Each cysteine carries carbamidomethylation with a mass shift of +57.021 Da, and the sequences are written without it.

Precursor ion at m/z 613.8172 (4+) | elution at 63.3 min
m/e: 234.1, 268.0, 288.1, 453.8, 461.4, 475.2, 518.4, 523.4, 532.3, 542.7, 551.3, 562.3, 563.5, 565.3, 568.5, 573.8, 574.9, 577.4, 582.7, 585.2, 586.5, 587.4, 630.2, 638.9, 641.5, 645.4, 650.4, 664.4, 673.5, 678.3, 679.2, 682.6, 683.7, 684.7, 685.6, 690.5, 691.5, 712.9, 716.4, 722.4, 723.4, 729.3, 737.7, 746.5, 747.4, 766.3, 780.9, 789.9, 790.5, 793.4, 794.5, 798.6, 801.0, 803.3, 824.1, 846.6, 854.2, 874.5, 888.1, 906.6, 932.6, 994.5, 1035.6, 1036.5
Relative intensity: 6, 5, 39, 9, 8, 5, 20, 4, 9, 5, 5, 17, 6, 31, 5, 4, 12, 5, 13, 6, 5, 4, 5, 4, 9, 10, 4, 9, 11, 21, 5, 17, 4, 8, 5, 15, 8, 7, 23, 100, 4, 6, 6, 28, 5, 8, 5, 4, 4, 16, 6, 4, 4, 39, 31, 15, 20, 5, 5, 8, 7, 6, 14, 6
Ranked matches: {"(-17.03)-QRPAEIKDYSPYFKTIEDLR": "99%"}
Elemental formula: C112H170N28O34 | Calculated mass: 2451.2434 Da | Precursor mass error: -1.5 ppm | Bond coverage: 12 of 19 | Order taken from the database: Q1-E5, P11-Y12, E17-D18, L19-R20
Peak labels:
mz,ion
288.1,y2
532.3,y4
645.4,y5
746.5,y6
874.5,y7
641.5,y10(2+)
766.3,y12(2+)
824.1,y13(2+)
888.1,y14(2+)
565.3,b5
678.3,b6
461.4,b8(2+)
542.7,b9(2+)
716.4,b12(2+)
789.9,b13(2+)
854.2,b14(2+)
722.4,b18(3+)
1035.6,y17-H2O(2+)
650.4,a6
679.2,b6 isotope
747.4,y6 isotope

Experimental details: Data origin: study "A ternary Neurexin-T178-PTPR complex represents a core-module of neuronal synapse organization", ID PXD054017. The study's record names Mus musculus and Rattus norvegicus. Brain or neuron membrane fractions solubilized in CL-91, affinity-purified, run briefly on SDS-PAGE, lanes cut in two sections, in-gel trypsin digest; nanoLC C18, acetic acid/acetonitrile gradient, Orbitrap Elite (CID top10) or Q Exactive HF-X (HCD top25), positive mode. Sample details: material: brain membrane fraction; genotype: HA-CBLN1 knock-in; treatment: affinity purification with anti-HA-CBLN1; method: Orbitrap Elite, CID top10. Digestion: trypsin. Expect fragment mass errors of up to 0.5 m/z.